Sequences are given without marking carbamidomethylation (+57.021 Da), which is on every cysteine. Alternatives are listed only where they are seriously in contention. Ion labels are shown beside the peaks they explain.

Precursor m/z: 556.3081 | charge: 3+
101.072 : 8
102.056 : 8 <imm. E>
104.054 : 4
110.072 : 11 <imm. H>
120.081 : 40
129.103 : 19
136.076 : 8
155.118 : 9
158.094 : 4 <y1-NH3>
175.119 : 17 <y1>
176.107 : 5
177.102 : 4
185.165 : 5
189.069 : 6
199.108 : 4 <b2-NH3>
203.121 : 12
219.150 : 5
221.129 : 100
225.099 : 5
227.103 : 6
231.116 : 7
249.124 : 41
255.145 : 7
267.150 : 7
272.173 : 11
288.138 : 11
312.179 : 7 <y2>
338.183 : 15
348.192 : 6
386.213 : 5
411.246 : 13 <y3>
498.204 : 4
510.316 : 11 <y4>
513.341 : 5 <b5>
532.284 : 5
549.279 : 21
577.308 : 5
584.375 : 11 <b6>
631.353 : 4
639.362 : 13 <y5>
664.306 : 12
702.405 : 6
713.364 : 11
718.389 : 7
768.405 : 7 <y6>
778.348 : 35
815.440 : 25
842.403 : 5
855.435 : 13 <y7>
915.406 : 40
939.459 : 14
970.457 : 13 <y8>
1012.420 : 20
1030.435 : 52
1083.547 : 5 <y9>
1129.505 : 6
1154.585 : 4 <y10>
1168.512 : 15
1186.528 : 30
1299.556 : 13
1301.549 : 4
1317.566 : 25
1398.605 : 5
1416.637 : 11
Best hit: KSALLALDSEEVVHR - secure
Modifications: none
Mass error: -1.5 ppm
Intensity explained: 17%
Bonds covered: 10 of 14
From protein: Uncharacterized protein (Tb03.28C22.990, Q57W98)
Residues whose order the peaks leave open: K1-L5

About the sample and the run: The sample was taken from Trypanosoma brucei. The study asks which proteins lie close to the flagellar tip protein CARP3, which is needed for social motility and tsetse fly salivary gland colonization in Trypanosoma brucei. Experimental condition: material: cells; time: bloodstream form. Proteins were digested with trypsin. The measurements were made on Q Exactive. The software merged each recognised isotope cluster into one peak at charge 1.